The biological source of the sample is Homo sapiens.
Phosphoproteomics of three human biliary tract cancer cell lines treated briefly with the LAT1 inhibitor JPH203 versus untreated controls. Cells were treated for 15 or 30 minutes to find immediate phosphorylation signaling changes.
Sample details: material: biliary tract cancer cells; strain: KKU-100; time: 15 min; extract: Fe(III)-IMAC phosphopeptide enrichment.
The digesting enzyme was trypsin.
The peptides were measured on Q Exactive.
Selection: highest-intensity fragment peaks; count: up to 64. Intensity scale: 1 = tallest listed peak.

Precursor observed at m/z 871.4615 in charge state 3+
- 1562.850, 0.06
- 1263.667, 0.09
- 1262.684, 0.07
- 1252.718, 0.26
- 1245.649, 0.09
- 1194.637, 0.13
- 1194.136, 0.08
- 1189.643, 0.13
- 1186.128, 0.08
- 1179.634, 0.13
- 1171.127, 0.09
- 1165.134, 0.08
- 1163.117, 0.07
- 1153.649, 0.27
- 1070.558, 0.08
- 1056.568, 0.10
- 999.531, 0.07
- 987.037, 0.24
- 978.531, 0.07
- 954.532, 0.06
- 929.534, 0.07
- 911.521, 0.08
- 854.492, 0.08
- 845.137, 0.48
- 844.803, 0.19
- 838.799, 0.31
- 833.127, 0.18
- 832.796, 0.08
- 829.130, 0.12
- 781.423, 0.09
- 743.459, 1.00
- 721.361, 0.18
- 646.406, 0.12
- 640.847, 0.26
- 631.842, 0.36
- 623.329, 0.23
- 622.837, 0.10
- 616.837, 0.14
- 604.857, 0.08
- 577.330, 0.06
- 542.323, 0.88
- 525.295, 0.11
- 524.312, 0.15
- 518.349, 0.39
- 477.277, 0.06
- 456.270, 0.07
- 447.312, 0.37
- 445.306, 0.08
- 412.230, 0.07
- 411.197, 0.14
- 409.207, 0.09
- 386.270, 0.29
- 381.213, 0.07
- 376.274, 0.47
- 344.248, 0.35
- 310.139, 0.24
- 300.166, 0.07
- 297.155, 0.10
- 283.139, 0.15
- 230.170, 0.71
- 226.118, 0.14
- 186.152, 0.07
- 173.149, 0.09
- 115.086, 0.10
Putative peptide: [TMT6plex]-RSS[Phospho]PSARPPDVPGQQPQAAK[TMT6plex] - 95%
Mods: a TMT 6/10/11-plex tag on the N-terminus, phosphorylation on S3 and a TMT 6/10/11-plex tag on K20 | Calculated mass: 2611.3637 Da | Bonds covered: 10 of 19 | Protein match: E3 ubiquitin-protein ligase ZFP91 (ZFP91, Q96JP5) | Residues: 81-100 | Taxon: Homo sapiens | Measured neutral mass: 2611.363 Da
Fragment matches: [(226.118, "QP internal"), (230.170, "intact tag"), (283.139, "PGQ internal"), (297.155, "PQA internal"), (310.139, "PPD internal"), (376.274, "y1"), (386.270, "b1"), (409.207, "PPDV internal"), (411.197, "PGQQ internal"), (412.230, "PSAR internal"), (445.306, "a2"), (447.312, "y2"), (477.277, "b7-98^2"), (518.349, "y3"), (542.323, "b3-98"), (577.330, "y9^2"), (631.842, "b10-98^2"), (646.406, "y4"), (721.361, "b11-18^2"), (743.459, "y5"), (781.423, "y13^2"), (838.799, "parent-98^3"), (854.492, "y6-17"), (978.531, "y17-17^2"), (987.037, "y17^2"), (1153.649, "y9"), (1252.718, "y10"), (1262.684, "b10-98")]